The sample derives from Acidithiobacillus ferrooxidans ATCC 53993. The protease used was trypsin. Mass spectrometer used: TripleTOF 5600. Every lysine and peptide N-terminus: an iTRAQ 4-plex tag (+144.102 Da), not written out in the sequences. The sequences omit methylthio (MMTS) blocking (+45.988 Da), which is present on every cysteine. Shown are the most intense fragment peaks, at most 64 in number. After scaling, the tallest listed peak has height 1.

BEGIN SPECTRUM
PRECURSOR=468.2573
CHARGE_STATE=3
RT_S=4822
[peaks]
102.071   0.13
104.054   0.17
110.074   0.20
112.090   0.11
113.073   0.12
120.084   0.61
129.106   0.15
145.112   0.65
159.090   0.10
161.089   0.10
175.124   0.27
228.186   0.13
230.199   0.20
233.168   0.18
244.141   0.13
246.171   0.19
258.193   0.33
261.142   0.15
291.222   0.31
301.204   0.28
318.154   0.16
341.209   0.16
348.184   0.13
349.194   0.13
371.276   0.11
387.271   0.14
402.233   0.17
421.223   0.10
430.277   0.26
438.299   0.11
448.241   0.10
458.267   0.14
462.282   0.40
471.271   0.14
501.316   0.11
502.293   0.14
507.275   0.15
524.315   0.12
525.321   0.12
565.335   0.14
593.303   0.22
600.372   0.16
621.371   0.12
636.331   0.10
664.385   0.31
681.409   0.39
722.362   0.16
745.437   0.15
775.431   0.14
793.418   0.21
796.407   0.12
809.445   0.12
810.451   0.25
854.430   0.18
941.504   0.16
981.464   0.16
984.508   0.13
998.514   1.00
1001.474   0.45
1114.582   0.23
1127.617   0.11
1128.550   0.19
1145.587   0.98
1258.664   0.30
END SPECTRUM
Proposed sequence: IFGMESFKR
Posterior probability: 0.99
Molecular formula: C59[13C]6H103N15[15N]2O15S | Theoretical neutral mass: 1401.7682 Da | Mass error: -12.9 ppm | Matched intensity: 40% | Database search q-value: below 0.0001 | Protein match: Stringent starvation protein A (DN052_07095, A0A2W1K6Y4) | Position in protein: 188-196 | Species: Acidithiobacillus ferrooxidans | Observed mass: 1401.750 Da | Residues whose order the peaks leave open: S6-R9
Labelled peaks: 681.409 (y4), 341.209 (y4(2+)), 810.451 (y5), 941.504 (y6), 998.514 (y7), 1145.587 (y8), 258.193 (b1), 462.282 (b3), 722.362 (b5), 664.385 (y4-NH3), 793.418 (y5-NH3), 1128.550 (y8-NH3), 230.199 (a1), 104.054 (immonium M), 120.084 (immonium F)